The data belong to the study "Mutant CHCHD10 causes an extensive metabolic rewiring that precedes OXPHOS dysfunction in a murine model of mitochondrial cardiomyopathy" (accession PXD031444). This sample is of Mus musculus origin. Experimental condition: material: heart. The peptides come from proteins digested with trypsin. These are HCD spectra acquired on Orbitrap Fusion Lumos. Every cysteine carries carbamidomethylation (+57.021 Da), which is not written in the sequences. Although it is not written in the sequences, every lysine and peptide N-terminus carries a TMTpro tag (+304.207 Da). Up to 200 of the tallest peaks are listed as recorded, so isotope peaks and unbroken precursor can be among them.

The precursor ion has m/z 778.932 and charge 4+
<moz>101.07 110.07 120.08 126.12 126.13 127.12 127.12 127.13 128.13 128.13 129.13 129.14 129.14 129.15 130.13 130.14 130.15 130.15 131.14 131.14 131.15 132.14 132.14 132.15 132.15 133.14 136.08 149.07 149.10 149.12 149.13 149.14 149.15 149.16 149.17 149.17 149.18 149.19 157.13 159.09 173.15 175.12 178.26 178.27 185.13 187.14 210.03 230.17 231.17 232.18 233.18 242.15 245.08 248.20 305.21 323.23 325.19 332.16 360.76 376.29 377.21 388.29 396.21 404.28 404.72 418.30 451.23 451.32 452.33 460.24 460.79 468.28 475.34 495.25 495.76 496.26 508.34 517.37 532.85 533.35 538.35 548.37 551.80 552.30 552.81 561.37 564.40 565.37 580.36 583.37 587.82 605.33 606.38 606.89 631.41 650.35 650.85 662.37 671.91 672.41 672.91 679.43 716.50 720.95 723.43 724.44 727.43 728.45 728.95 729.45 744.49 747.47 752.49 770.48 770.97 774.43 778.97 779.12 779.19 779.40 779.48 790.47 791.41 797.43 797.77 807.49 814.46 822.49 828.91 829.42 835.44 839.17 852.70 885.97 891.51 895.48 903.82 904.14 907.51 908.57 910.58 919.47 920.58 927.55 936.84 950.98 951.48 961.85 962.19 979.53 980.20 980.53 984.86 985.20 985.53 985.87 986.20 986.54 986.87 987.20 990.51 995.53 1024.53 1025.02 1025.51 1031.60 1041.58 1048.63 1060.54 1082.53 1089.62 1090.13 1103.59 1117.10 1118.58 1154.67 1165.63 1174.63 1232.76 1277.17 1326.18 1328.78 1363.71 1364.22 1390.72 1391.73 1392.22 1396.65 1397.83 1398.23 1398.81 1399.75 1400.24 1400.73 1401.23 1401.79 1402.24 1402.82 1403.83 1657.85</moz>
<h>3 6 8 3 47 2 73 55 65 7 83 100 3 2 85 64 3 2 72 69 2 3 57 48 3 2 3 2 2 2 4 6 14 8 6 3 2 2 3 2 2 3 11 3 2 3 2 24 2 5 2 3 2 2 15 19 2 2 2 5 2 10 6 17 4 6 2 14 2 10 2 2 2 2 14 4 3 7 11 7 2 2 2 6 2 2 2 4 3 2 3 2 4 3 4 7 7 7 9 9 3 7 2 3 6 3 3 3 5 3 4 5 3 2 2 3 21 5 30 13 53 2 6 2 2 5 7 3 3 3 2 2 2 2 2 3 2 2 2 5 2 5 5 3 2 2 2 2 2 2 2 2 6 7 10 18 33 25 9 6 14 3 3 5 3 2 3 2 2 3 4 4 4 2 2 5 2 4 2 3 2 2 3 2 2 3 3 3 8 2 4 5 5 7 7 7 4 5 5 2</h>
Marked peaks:
120.08 → immonium F
126.12 → reporter
126.13 → reporter
127.12 → reporter
127.12 → reporter
127.13 → reporter
128.13 → reporter
128.13 → reporter
129.13 → reporter
129.14 → reporter
129.14 → reporter
129.15 → reporter
130.13 → reporter
130.14 → reporter
130.15 → reporter
131.14 → reporter
131.14 → reporter
131.15 → reporter
132.14 → reporter
132.14 → reporter
132.15 → reporter
132.15 → reporter
133.14 → reporter
305.21 → intact tag
376.29 → a1
404.28 → b1
451.32 → y1
452.33 → y1 M+1
475.34 → b3++
508.34 → y2
517.37 → b2
532.85 → b4++
533.35 → b4++ M+1
565.37 → y3
606.38 → b5++
606.89 → b5++ M+1
650.35 → y10++
650.85 → y10++ M+1
671.91 → b6++
672.41 → b6++ M+1
672.91 → b6++ M+2
723.43 → y5
724.44 → y5 M+1
728.45 → b7++
728.95 → b7++ M+1
729.45 → b7++ M+2
774.43 → p-H2O++++
797.43 → b16+++
797.77 → b16+++ M+1
895.48 → y7
903.82 → y20+++
904.14 → y20+++ M+1
907.51 → b11++
1025.02 → y17++
1025.51 → y17++ M+1
Best hit: VIKDFMIQ(+0.98)GGDFTRGDGTGGK
Estimated probability: 0.50
Alternatives: VIKDFMIQGGDFTRGDGTGGK as its M+1 isotope (confidence 0.45)
Deamidation and a 13C precursor both add about 1 Da.
Protein's organism: Mus musculus
Measured neutral mass: 3111.699 Da